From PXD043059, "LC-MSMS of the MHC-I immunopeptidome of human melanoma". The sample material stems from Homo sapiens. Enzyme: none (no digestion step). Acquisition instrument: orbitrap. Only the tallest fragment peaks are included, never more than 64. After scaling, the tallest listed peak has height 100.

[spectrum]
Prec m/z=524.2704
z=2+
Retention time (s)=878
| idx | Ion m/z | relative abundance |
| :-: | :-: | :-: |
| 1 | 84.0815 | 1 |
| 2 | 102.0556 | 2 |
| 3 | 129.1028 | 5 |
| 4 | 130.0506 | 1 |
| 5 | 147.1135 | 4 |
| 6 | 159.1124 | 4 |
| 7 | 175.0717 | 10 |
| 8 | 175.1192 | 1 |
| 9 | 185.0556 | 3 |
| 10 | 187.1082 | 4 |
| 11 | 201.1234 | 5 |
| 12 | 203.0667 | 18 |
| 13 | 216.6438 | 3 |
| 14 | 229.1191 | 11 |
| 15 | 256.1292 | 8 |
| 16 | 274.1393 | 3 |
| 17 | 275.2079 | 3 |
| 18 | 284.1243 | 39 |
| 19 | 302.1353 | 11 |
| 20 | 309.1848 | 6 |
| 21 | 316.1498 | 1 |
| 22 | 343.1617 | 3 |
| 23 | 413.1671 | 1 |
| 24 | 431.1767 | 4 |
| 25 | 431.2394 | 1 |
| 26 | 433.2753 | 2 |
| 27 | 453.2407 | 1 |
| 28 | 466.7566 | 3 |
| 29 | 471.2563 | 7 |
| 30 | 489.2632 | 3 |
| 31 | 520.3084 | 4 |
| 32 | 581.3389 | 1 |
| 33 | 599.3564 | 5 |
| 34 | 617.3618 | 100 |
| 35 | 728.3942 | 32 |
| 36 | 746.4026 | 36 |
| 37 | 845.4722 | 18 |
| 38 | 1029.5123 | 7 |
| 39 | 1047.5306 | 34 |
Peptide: DSVEPSGTKK
Reliability: confident
Mods: none; Monoisotopic mass: 1046.5244 Da; Error: +1.8 ppm; Share of listed intensity explained: 93%; Protein match: E3 ubiquitin-protein ligase HERC2 (HERC2, O95714); Residues: 64-73; Order not fixed by the main ion series: G7-T8
Annotated peaks: 617.3618: y6 | 284.1243: b3-18 | 746.4026: y7 | 1047.5306: precursor | 728.3942: y7-18 | 203.0667: b2 | 845.4722: y8 | 302.1353: b3 | 229.1191: int VE | 175.0717: a2 | 471.2563: int PSGTK | 309.1848: y6^2+ | 129.1028: y1-18 | 599.3564: y6-18 | 201.1234: int VE-28 | 187.1082: int SV | 520.3084: y5 | 159.1124: int SV-28 | 431.1767: b4 | 147.1135: y1 | 466.7566: y9^2+ | 274.1393: a3 | 185.0556: b2-18 | 275.2079: y2 | 343.1617: int PSGT | 433.2753: y4 | 102.0556: immonium E | 316.1498: int SVE | 84.0815: immonium K-17 | 413.1671: b4-18